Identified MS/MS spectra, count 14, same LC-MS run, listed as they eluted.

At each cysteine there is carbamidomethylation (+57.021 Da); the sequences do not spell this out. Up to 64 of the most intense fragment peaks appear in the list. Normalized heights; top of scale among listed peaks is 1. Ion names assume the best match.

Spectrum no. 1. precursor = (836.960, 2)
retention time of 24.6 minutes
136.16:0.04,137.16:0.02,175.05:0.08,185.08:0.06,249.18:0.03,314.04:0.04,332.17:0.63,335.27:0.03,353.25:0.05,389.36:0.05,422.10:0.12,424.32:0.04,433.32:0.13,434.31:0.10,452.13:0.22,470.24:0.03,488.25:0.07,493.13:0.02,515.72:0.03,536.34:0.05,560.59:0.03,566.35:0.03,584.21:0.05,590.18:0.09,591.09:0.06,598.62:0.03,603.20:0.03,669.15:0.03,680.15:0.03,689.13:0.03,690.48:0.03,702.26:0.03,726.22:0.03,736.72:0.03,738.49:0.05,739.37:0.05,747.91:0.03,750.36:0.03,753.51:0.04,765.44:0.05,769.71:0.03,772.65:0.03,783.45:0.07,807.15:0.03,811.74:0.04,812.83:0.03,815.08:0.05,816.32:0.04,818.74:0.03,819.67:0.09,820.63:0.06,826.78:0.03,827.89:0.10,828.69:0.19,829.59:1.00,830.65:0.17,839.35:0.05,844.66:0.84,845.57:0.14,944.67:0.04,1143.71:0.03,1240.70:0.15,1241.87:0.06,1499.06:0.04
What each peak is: 175.05 = y1 +R, 829.59 = y8, 944.67 = y9 +D, 1143.71 = y11 +AK, 1240.70 = y12 +P, 433.32 = b3 +IYR, 844.66 = b7, 249.18 = a2, 827.89 = p-H2O(2+), 136.16 = imm Y, 830.65 = y8 M+1, 845.57 = b7 M+1, 1241.87 = y12 M+1
Peptide candidates: {"IYRPAKDPTQSGLAR": 0.90}
Formula: C73H121N23O22
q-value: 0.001

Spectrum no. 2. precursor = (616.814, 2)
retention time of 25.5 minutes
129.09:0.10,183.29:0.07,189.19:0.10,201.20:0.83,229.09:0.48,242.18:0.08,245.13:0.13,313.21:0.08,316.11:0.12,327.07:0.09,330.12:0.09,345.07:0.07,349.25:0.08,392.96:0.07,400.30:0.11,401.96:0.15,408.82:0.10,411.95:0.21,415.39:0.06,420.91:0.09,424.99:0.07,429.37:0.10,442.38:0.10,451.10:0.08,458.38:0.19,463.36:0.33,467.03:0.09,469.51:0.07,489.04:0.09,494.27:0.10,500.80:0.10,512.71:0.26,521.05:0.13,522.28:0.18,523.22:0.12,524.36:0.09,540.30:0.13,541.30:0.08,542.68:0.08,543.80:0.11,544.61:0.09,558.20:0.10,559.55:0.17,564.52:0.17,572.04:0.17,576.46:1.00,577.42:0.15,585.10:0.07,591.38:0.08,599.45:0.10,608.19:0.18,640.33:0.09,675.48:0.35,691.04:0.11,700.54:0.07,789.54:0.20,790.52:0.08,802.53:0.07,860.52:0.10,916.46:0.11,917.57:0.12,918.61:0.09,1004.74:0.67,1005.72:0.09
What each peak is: 349.25 = y3 +SSR, 463.36 = y4 +N, 576.46 = y5 +I, 675.48 = y6 +V, 789.54 = y7 +N, 860.52 = y8 +A, 917.57 = y9 +G, 1004.74 = y10 +S, 229.09 = b2 +VE, 316.11 = b3 +S, 540.30 = b6-H2O, 640.33 = b7-NH3, 201.20 = a2, 608.19 = p-H2O(2+), 577.42 = y5 M+1, 790.52 = y7 M+1, 918.61 = y9 M+1, 1005.72 = y10 M+1
Peptide candidates: {"VESGANVINSSR": 0.99}
Formula: C49H85N17O20
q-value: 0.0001

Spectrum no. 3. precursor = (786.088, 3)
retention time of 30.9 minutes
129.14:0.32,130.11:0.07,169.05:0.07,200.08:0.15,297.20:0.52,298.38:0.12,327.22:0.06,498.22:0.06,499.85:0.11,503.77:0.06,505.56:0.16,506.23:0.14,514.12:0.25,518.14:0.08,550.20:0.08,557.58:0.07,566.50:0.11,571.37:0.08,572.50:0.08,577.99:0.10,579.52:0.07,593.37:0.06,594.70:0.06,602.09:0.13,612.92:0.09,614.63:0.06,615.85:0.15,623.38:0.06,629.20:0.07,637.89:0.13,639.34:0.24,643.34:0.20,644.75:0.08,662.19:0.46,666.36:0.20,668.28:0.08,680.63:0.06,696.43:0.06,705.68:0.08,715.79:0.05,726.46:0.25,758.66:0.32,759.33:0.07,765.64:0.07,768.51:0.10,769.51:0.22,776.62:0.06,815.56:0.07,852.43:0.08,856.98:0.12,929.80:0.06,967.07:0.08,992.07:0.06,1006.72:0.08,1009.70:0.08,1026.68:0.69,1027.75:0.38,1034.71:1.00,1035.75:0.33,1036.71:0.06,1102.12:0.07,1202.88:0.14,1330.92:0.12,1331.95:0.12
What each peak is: 815.56 = y8, 1026.68 = y10 +PN, 514.12 = y10(2+), 577.99 = y11(2+) +K, 662.19 = y13(2+) +PA, 623.38 = b7, 518.14 = b12(2+), 566.50 = b13(2+) +P, 1202.88 = b14 +A, 602.09 = b14(2+), 1330.92 = b15 +K, 666.36 = b15(2+), 726.46 = y7-H2O, 1009.70 = y10-NH3, 557.58 = b13-H2O(2+), 1034.71 = b12 or b23(2+), 1027.75 = y10 M+1, 1331.95 = b15 M+1
Peptide candidates: {"GPSGPARPSAGVPAKPNATSGPLNR": 0.90}
Formula: C100H166N34O32
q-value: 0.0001

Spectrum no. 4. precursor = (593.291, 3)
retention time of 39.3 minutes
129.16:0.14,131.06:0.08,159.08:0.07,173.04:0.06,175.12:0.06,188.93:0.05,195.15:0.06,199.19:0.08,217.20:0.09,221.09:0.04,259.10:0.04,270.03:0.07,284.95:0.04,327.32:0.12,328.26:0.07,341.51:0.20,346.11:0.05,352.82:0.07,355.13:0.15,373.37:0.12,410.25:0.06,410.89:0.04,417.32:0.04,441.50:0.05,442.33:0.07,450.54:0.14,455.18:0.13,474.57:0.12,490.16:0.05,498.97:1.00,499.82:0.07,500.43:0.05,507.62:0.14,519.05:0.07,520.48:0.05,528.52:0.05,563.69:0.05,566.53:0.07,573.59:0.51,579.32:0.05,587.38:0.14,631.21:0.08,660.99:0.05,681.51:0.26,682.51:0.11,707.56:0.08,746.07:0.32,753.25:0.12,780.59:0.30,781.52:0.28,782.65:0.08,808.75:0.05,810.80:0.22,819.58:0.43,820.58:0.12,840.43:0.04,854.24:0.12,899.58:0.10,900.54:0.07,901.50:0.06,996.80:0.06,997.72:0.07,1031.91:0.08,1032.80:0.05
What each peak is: 175.12 = y1 +R, 819.58 = y7, 410.25 = y7(2+), 474.57 = y8(2+) +K, 573.59 = y10(2+) +PT, 681.51 = y12(2+) +TD, 746.07 = y13(2+) +E, 810.80 = y14(2+) +E, 854.24 = y15(2+) +S, 159.08 = b2 +AS, 417.32 = b4 +EE, 270.03 = b3-H2O, 131.06 = a2, 587.38 = p-H2O(3+), 820.58 = y7 M+1
Peptide candidates: {"ASEETDPTKPGVDIYR": 0.99}
Formula: C76H120N20O29
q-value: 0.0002

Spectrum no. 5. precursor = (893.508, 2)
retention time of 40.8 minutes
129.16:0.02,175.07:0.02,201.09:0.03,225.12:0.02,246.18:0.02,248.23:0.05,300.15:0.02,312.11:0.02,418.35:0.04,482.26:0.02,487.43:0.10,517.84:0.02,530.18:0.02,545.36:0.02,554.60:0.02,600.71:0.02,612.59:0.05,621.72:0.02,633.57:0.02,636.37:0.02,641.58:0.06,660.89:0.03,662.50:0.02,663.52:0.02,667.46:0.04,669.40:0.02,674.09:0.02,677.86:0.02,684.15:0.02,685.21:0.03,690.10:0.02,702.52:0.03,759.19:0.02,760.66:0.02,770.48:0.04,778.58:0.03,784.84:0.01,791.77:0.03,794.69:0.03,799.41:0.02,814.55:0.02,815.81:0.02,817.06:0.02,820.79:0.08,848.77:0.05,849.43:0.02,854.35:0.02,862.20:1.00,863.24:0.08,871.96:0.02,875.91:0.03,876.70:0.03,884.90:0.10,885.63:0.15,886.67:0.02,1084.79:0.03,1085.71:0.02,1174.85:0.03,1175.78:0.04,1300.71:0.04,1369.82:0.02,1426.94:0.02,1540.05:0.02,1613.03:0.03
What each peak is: 248.23 = y2 +TK, 418.35 = y4 +GL, 702.52 = y8, 1174.85 = y12, 759.19 = y15(2+) +KVD, 612.59 = b5, 1084.79 = b9, 820.79 = b16(2+), 884.90 = p-H2O(2+), 1085.71 = b9 M+1
Peptide candidates: {"LRKVDETLEGGAVGLTK": 0.90}
Formula: C77H136N22O26
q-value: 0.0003

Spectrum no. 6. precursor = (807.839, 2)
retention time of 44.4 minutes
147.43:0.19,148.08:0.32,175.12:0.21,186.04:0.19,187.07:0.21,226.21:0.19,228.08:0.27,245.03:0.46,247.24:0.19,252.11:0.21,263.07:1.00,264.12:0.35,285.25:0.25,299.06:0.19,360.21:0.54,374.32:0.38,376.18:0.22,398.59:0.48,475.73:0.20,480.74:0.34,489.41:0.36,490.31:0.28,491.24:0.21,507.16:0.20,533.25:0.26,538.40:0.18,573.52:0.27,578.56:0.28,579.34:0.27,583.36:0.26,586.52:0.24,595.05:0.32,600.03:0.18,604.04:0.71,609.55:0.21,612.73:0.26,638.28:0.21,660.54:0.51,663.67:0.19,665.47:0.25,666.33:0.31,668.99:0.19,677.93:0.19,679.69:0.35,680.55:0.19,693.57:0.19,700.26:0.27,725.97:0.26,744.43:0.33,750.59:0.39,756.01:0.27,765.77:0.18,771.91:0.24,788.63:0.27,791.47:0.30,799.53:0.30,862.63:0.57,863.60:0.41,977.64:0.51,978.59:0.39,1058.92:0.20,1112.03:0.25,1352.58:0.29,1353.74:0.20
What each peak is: 148.08 = y1 +E, 263.07 = y2 +D, 507.16 = y4 +DE, 638.28 = y5 +M, 228.08 = b2 +IN, 285.25 = b3 +G, 578.56 = b6 +GHV, 862.63 = b9 +NGL, 977.64 = b10 +D, 489.41 = b10(2+), 1352.58 = b13 +MDE, 978.59 = b10 M+1, 1353.74 = b13 M+1
Peptide candidates: {"INGGHVNGLDMDEDE": 0.99}
Formula: C64H99N19O28S
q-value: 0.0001

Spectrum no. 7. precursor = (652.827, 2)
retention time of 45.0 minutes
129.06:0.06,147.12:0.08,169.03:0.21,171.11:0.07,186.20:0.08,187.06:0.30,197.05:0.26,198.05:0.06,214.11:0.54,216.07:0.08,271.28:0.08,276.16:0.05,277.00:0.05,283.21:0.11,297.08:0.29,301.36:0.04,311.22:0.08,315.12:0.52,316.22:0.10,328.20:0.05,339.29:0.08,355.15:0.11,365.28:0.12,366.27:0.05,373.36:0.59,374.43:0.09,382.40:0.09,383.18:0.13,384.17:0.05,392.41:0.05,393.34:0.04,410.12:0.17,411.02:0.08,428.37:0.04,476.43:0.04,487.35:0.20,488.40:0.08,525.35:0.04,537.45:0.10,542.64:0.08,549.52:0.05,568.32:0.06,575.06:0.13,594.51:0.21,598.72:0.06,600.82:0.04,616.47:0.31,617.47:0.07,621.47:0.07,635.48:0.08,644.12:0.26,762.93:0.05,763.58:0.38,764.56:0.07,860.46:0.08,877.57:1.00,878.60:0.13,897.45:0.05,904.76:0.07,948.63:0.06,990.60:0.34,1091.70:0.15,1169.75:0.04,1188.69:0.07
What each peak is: 147.12 = y1 +K, 276.16 = y2 +E, 373.36 = y3 +P, 487.35 = y4 +N, 616.47 = y5 +E, 763.58 = y6 +F, 382.40 = y6(2+), 877.57 = y7 +N, 990.60 = y8 +I, 1091.70 = y9 +T, 214.11 = b2 +VN, 315.12 = b3 +T, 428.37 = b4 +I, 860.46 = y7-NH3, 537.45 = y9-H2O(2+), 1188.69 = y10-NH3, 594.51 = y10-H2O(2+), 525.35 = b5-NH3, 186.20 = a2, 644.12 = p-H2O(2+), 374.43 = y3 M+1, 488.40 = y4 M+1, 617.47 = y5 M+1, 764.56 = y6 M+1, 878.60 = y7 M+1
Peptide candidates: {"VNTINFENPEK": 0.99}
Formula: C57H89N15O20
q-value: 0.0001

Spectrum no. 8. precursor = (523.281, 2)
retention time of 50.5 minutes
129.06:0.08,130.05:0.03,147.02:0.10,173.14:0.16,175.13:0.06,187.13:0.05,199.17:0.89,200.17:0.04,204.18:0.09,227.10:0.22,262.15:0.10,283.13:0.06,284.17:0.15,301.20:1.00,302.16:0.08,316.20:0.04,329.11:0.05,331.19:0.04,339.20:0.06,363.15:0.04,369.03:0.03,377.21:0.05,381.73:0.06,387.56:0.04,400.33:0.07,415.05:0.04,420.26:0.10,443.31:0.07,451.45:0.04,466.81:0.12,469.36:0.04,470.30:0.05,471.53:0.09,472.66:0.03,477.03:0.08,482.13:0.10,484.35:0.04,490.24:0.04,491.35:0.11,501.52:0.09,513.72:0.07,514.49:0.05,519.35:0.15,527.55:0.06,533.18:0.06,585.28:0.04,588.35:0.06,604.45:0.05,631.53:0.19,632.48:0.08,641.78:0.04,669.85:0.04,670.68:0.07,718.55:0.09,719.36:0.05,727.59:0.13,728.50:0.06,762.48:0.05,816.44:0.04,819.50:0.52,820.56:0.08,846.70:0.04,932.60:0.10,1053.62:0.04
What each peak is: 147.02 = y1 +K, 204.18 = y2 +G, 301.20 = y3 +P, 400.33 = y4 +V, 471.53 = y5 +A, 631.53 = y6 +C, 316.20 = y6(2+), 762.48 = y7 +M, 381.73 = y7(2+), 819.50 = y8 +G, 932.60 = y9 +L, 466.81 = y9(2+), 227.10 = b2 +IL, 284.17 = b3 +G, 129.06 = y1-H2O, 187.13 = y2-NH3, 283.13 = y3-H2O, 727.59 = b7-H2O, 199.17 = a2, 472.66 = y5 M+1, 632.48 = y6 M+1, 728.50 = b7-H2O M+1, 820.56 = y8 M+1
Peptide candidates: {"ILGMCAVPGK": 0.99}
Formula: C45H80N12O12S2
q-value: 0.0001

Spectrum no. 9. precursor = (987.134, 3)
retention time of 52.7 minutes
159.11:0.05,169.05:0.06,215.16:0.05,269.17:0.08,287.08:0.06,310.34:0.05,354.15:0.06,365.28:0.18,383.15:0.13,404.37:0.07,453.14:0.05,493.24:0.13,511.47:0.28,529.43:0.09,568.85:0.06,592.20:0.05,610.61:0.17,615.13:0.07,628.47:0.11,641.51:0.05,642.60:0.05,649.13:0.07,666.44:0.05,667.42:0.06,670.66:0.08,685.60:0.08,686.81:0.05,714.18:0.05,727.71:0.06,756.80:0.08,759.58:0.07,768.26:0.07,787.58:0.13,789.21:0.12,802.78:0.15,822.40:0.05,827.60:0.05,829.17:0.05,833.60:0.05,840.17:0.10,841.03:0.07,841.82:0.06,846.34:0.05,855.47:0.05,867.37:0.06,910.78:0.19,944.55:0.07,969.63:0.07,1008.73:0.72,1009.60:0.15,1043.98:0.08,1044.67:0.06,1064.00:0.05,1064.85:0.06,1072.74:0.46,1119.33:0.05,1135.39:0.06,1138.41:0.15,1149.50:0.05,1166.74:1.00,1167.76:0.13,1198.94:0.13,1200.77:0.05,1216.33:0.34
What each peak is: 404.37 = y4, 787.58 = y8, 802.78 = y15(2+), 910.78 = y17(2+) +SE, 1008.73 = y19(2+) +PV, 1072.74 = y21(2+) +GA, 1138.41 = y22(2+) +M, 1166.74 = y23(2+) +G, 1216.33 = y24(2+) +V, 529.43 = b5, 628.47 = b6 +V, 685.60 = b7 +G, 944.55 = b10 +MGA, 727.71 = b15(2+), 511.47 = b5-H2O
Peptide candidates: {"ELGTQVGMGAPVSEPDYGQQKGPNDTAGR": 0.90}
Formula: C123H195N37O46S
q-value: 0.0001

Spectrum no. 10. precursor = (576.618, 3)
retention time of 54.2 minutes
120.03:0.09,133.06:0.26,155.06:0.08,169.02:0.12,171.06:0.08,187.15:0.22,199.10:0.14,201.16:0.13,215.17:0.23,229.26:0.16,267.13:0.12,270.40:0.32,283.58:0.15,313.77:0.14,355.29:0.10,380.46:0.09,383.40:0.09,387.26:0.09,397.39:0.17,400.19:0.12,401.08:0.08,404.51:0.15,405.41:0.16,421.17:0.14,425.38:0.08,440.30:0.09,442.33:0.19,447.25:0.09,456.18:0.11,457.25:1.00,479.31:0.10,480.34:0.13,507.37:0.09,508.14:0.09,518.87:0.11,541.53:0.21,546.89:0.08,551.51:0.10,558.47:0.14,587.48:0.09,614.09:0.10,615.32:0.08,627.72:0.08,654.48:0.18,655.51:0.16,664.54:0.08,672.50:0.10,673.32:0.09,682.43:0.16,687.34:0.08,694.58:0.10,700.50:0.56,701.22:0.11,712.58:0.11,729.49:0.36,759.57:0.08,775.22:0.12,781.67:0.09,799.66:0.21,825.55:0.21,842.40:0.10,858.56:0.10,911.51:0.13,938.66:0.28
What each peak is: 457.25 = y4, 558.47 = y5 +T, 672.50 = y6 +N, 729.49 = y7 +G, 858.56 = y8 +E, 270.40 = b3 +TPA, 383.40 = b4 +I, 700.50 = b7 +DAM, 799.66 = b8 +V, 654.48 = y6-H2O, 480.34 = b5-H2O, 551.51 = b6-H2O, 682.43 = b7-H2O
Peptide candidates: {"TPAIDAMVAEGNTPANR": 0.99}
Formula: C71H118N22O26S
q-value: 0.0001

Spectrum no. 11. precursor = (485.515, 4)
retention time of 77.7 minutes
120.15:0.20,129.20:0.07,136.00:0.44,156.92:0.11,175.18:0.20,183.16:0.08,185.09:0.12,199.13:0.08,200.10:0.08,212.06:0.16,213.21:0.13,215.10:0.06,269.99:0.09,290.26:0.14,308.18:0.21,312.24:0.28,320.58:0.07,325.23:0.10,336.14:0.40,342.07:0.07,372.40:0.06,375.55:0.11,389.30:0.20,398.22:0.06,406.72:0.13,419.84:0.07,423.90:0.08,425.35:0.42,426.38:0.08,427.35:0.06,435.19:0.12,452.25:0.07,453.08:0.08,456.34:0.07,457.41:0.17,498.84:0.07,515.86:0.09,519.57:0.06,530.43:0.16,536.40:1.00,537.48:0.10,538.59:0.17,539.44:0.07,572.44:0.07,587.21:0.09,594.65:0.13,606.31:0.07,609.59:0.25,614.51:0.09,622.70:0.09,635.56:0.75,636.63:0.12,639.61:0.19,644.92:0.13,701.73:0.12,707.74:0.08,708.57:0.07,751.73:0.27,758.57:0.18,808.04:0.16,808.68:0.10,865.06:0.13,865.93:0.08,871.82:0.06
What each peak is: 175.18 = y1 +R, 312.24 = y2 +H, 425.35 = y3 +L, 269.99 = y4(2+) +L, 639.61 = y5 +T, 751.73 = y12(2+), 808.04 = y13(2+) +L, 865.06 = y14(2+) +N, 325.23 = b3 +LPN, 701.73 = b12(2+), 498.84 = y8-H2O(2+), 183.16 = a2, 120.15 = imm F, 426.38 = y3 M+1
Peptide candidates: {"LPNLSERDVFETLLHR": 0.99}
Formula: C86H139N25O26
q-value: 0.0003

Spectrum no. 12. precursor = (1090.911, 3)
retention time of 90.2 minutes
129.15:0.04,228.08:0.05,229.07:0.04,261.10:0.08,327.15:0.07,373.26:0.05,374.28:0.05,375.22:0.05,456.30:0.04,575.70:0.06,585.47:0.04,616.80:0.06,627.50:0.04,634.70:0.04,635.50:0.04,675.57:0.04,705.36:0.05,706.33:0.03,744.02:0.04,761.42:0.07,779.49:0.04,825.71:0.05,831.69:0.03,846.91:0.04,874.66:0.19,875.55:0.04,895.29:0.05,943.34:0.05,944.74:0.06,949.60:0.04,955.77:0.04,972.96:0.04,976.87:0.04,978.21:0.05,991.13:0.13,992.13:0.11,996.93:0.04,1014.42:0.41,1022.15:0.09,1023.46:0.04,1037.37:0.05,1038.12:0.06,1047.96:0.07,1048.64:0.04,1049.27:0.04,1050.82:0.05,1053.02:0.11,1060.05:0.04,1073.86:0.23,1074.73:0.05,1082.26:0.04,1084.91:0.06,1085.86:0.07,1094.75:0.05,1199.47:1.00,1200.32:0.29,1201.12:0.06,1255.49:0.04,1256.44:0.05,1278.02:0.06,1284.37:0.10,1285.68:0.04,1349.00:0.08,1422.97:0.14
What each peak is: 1037.37 = y21(2+), 1199.47 = y25(2+), 1349.00 = y28(2+) +EGI, 1053.02 = y32(3+), 575.70 = b5, 874.66 = b8 +EGI, 875.55 = b8 M+1
Peptide candidates: {"DLAKFEGIPGGISTGGNVAAALELAGRPEFQGK": 0.90}
Formula: C145H232N40O46
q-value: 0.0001

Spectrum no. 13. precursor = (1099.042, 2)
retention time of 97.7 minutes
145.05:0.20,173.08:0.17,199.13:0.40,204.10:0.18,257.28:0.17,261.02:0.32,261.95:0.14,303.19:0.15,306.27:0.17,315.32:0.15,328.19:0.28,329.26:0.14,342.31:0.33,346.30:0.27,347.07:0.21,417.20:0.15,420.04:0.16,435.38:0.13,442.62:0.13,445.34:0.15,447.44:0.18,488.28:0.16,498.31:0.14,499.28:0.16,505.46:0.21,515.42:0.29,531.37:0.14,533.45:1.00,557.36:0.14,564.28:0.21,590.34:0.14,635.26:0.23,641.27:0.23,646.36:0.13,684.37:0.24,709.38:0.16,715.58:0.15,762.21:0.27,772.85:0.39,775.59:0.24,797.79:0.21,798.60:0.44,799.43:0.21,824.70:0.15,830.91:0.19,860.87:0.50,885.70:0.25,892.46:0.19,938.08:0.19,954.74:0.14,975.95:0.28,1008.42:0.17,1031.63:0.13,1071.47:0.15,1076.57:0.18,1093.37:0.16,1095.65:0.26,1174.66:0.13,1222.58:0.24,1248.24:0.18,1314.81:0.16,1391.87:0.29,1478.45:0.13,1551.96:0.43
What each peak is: 775.59 = y7, 1391.87 = y13, 1551.96 = y14 +C, 646.36 = b7, 1222.58 = b12, 315.32 = y3-H2O, 342.31 = a5, 505.46 = a6, 515.42 = b6-H2O or y5-H2O, 533.45 = y5 or b6
Peptide candidates: {"LGAGAYICGEETSLLESLEGK": 0.90}
Formula: C94H153N23O35S
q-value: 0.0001

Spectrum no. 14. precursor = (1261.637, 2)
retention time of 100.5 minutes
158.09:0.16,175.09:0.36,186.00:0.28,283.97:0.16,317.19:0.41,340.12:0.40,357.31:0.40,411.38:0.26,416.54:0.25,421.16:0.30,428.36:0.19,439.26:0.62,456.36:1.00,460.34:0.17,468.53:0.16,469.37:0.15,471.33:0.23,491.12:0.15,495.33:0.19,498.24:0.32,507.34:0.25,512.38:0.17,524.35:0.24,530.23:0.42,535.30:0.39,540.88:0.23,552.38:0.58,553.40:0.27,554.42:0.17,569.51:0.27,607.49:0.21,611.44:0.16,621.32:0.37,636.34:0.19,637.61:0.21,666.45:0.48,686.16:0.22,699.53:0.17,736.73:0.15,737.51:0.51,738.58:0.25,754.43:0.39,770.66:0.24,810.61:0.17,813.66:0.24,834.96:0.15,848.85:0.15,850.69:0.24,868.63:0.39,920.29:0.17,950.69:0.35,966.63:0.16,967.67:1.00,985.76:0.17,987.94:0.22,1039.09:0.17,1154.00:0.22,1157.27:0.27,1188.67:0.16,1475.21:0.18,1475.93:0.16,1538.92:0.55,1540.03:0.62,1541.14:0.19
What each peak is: 175.09 = y1 +R, 416.54 = y3 +QL, 530.23 = y4 +N, 1538.92 = y13, 357.31 = b4, 456.36 = b5 +V, 569.51 = b6 +I, 754.43 = b8 +NA, 512.38 = y4-H2O, 611.44 = y5-H2O, 340.12 = b4-NH3, 439.26 = b5-NH3, 552.38 = b6-NH3, 666.45 = b7-NH3, 737.51 = b8-NH3, 868.63 = b9-NH3, 966.63 = b10-H2O, 967.67 = b10-NH3, 428.36 = a5, 553.40 = b6-NH3 M+1, 738.58 = b8-NH3 M+1, 1540.03 = y13 M+1
Peptide candidates: {"GNANVINAMVPLANM[Oxidation]FGYVNQLR": 0.90}
Formula: C110H176N32O32S2
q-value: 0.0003

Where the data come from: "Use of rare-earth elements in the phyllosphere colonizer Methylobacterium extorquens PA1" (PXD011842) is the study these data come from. The sample under study is from Methylorubrum extorquens PA1. Sample details: strain: PA1; material: bacterial cells. Peptides were produced with trypsin as the protease. Spectra were acquired by HCD fragmentation; the instrument was Orbitrap Fusion. Expect fragment mass errors of up to 0.5 m/z.